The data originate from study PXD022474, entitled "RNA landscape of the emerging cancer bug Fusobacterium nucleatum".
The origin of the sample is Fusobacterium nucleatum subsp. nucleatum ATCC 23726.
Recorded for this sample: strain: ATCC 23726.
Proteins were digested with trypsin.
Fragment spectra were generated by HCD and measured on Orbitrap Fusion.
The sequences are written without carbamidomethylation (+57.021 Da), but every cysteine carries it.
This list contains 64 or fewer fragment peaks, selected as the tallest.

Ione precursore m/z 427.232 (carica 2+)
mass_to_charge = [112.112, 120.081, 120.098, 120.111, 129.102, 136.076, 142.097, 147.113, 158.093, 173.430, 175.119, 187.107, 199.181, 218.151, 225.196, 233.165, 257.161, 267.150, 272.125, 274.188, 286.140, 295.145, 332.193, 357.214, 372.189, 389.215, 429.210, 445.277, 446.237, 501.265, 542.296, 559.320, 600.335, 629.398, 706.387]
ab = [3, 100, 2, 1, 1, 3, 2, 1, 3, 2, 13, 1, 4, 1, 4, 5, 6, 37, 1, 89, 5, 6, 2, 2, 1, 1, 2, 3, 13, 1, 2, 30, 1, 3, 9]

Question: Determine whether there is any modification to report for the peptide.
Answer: No, nothing to report.

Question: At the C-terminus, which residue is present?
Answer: Arginine [R].

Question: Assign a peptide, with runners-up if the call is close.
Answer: FFIGDVR
Est. probability: 99%

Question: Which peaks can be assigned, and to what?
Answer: imm F (120.081); y1-NH3+ (158.093); y1+ (175.119); y2-NH3+ (257.161); a2+ (267.150); internal GDV (272.125); y2+ (274.188); internal IGD (286.140); b2+ (295.145); y3-NH3+ (372.189); y3+ (389.215); y4-NH3+ (429.210); y4+ (446.237); y5-NH3+ (542.296); y5+ (559.320); y6+ (706.387)

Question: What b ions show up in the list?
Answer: b2.

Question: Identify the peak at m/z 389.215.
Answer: The signal at m/z 389.215 is annotated y3+: the last 3 residues (DVR), charge 1+.